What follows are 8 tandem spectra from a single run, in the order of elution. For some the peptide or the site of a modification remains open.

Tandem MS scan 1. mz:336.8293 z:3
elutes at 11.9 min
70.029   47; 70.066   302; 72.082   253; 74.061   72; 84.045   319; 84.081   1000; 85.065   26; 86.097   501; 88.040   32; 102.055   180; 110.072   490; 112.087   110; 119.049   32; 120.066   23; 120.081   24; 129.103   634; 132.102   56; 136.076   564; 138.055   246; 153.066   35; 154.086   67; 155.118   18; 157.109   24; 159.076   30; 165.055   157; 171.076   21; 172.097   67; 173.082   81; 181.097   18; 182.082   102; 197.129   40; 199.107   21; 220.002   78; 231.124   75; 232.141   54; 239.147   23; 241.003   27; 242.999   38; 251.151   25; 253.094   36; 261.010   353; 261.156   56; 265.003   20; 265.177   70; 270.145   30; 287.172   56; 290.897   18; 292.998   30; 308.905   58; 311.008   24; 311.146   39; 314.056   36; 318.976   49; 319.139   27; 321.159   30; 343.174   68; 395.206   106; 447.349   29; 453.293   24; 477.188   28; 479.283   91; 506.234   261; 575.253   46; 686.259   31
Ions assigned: none
Top candidate: no reliable match
Neutral mass: 1007.466 Da

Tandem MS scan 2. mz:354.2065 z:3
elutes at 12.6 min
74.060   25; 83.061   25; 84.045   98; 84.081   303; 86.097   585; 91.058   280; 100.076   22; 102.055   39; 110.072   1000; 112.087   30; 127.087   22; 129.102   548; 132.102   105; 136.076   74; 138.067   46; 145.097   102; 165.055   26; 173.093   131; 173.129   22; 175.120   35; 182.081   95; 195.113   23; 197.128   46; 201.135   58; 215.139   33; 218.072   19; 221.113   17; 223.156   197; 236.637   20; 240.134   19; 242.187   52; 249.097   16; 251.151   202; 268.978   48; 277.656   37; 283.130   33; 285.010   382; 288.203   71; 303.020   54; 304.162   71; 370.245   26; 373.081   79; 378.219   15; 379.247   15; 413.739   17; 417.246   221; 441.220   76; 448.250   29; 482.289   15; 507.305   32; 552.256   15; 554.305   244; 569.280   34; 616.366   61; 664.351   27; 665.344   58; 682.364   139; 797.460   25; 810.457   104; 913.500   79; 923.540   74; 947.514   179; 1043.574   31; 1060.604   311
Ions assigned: y1 132.102, y2 288.203, y3 417.246, y4 554.305, y4 2+ 277.656, y5 682.364, y6 810.457, y7 923.540, b2 251.151, b3 379.247, b4 507.305, y5-H2O 664.351, a2 223.156, p 1060.604, int(LK) 242.187, int(LKQ) 370.245, imm. E-H2O 84.045, imm. K-NH3 84.081, imm. L/I 86.097, imm. E 102.055, imm. H 110.072, imm. R-NH3 112.087
Top candidate: HLKQHERI - 99%
Chemical formula: C46H77N17O12 | Share of listed intensity explained: 57% | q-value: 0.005 | Neutral mass: 1059.598 Da

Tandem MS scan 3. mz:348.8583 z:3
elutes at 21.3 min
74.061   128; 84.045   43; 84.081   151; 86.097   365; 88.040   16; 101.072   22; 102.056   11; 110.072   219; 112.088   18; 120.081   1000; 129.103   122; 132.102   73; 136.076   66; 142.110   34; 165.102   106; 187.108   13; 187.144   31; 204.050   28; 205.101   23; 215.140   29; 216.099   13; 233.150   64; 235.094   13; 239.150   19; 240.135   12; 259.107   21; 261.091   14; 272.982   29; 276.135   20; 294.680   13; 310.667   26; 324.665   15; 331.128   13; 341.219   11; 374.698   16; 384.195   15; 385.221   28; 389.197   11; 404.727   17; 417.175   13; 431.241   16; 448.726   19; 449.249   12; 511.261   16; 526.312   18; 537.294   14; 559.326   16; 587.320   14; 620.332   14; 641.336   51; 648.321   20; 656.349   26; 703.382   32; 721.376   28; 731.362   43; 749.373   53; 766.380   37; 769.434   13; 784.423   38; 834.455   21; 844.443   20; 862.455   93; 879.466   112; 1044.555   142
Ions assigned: y1 132.102, y2 233.150, y4 526.312, y5 641.336, y6 769.434, y6 2+ 385.221, y7 2+ 449.249, b2 276.135, y2-H2O 215.140, b2-NH3 259.107, b7-NH3 2+ 448.726, p 1044.555, int(KDRH) 537.294, imm. T 74.061, imm. Q-NH3 84.045, imm. K-NH3 84.081, imm. L/I 86.097, imm. D 88.040, imm. Q 101.072, imm. H 110.072, imm. R-NH3 112.088, imm. F 120.081
Top candidate: FQKDRHTL - 98%
Chemical formula: C46H73N15O13 | Share of listed intensity explained: 66% | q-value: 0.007 | Neutral mass: 1043.553 Da

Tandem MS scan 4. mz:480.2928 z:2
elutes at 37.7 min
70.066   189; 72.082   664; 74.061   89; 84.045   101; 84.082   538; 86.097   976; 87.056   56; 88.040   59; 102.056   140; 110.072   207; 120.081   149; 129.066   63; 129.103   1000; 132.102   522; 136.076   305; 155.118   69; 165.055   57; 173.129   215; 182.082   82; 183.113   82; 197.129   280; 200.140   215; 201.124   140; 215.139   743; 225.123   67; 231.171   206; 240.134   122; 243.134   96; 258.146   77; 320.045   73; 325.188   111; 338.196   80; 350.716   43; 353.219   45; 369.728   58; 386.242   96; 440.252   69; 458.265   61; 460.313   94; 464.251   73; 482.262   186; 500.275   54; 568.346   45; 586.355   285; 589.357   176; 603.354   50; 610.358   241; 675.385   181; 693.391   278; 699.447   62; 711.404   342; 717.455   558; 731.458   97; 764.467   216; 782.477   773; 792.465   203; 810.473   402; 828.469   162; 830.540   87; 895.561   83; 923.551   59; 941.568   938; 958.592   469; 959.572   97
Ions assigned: y1 132.102, y2 231.171, y4 460.313, y5 589.357, y6 717.455, y7 830.540, b2 243.134, b4 500.275, b7 828.469, y6-H2O 699.447, y6-NH3 2+ 350.716, b2-H2O 225.123, b3-H2O 353.219, b4-H2O 482.262, b5-H2O 610.358, b6-H2O 711.404, b7-H2O 810.473, a1 102.056, a2 215.139, int(TV-CO) 173.129, int(TV-H2O) 183.113, int(TV) 201.124, int(KE-H2O) 240.134, int(KE) 258.146, int(KEK) 386.242, int(EKTV) 458.265, imm. V 72.082, imm. T 74.061, imm. E-H2O 84.045, imm. K-NH3 84.082, imm. L/I 86.097
Top candidate: EIKEKTVL - 98%
Chemical formula: C43H78N10O14 | Share of listed intensity explained: 51% | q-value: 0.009 | Neutral mass: 958.571 Da

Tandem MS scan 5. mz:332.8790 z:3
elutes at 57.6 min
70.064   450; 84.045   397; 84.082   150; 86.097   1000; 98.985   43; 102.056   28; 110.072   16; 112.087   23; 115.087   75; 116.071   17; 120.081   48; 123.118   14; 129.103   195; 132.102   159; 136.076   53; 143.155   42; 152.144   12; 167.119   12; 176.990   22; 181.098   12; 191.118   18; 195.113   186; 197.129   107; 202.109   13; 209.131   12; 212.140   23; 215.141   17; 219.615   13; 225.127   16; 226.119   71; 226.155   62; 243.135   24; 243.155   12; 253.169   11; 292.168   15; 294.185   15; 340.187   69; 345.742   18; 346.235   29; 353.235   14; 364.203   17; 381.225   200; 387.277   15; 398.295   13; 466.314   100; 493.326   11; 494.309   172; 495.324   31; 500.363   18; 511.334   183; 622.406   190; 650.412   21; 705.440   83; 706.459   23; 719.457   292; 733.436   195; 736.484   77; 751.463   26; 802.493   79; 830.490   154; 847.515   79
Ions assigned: y1 132.102, y4 2+ 243.155, b2 243.135, y3-NH3 340.187, b2-H2O 225.127, b3-H2O 381.225, b3-H2O 2+ 191.118, b4-H2O 494.309, b5-H2O 622.406, b6-H2O 719.457, b7-H2O 847.515, a1 102.056, a2 215.141, int(PQ) 226.119, int(KP) 226.155, imm. P 70.064, imm. E-H2O 84.045, imm. K-NH3 84.082, imm. L/I 86.097, imm. R-NH3 112.087
Top candidate: ELRLKPQL - 70%
Neutral mass: 995.615 Da

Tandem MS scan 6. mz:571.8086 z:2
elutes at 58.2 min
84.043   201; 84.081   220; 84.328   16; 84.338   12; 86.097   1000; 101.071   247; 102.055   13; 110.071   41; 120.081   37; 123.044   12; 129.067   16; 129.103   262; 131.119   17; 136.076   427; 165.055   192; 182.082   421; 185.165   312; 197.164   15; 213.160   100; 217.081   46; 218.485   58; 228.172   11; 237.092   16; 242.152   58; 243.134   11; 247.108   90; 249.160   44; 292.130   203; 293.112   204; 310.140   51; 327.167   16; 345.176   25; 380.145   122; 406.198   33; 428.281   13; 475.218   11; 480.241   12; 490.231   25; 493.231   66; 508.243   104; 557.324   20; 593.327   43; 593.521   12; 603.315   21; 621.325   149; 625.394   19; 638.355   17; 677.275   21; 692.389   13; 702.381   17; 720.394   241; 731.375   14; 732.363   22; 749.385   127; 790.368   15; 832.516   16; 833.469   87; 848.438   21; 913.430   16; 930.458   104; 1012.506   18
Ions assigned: y1 182.082, y2 310.140, y7 930.458, b2 213.160, b4 428.281, b5 557.324, b6 720.394, b7 833.469, y2-H2O 292.130, y2-NH3 293.112, y3-NH3 406.198, y7-NH3 913.430, y8-NH3 1012.506, b6-H2O 702.381, a2 185.165, int(SE) 217.081, int(VK) 228.172, int(LQ) 242.152, int(KSE-H2O) 327.167, int(KSE) 345.176, int(SEY) 380.145, int(SEYL) 493.231, int(KSEY) 508.243, imm. E-H2O 84.043, imm. K-NH3 84.081, imm. L/I 86.097, imm. Q 101.071, imm. E 102.055, imm. Y 136.076
Top candidate: IVKSEYLQY - 95%
Chemical formula: C54H83N11O16 | Share of listed intensity explained: 76% | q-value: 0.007 | Neutral mass: 1141.603 Da

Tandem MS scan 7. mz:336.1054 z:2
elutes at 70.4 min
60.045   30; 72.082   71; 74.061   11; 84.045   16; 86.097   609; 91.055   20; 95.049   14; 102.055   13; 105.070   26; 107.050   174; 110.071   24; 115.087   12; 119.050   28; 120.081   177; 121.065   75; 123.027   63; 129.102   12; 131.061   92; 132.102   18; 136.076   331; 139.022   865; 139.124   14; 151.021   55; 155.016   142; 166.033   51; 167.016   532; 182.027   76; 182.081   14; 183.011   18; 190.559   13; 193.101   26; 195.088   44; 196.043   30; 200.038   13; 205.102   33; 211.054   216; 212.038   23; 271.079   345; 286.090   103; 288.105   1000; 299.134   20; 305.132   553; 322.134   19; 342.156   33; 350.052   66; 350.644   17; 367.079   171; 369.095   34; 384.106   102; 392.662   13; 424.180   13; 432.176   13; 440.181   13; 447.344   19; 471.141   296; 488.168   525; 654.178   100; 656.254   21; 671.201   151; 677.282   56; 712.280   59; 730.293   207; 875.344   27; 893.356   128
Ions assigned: none
Top candidate: no confident match
Neutral mass: 670.196 Da

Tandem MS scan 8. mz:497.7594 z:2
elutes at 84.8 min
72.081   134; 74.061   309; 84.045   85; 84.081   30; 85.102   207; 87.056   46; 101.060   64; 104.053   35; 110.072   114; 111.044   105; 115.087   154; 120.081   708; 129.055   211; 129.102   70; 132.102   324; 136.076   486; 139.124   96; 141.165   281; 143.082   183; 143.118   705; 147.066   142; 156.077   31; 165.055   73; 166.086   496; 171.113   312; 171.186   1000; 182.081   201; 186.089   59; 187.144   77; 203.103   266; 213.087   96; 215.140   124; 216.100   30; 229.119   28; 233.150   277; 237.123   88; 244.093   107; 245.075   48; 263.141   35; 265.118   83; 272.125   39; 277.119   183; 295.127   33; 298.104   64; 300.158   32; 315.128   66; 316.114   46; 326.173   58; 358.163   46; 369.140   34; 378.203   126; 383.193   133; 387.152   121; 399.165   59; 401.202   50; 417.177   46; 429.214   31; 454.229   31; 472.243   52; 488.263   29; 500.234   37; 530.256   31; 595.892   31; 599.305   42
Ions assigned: y1 132.102, y2 233.150, b2 143.082, b3 272.125, b4 387.152, b5 500.234, b6 599.305, y2-H2O 215.140, y3-H2O 378.203, b4-H2O 369.140, a2 115.087, a5 472.243, int(AED-H2O) 298.104, int(AED) 316.114, int(EDI) 358.163, imm. V 72.081, imm. T 74.061, imm. E-H2O 84.045, imm. Y 136.076
Top candidate: AAEDIVYTL - 98%
Chemical formula: C45H71N9O16 | Share of listed intensity explained: 29% | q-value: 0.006 | Neutral mass: 993.504 Da

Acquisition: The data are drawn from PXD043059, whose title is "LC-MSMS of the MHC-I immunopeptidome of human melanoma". The material is from Homo sapiens. Conditions of this sample: extract: MHC class I immunoprecipitated peptides. Protease: none. The instrument was orbitrap.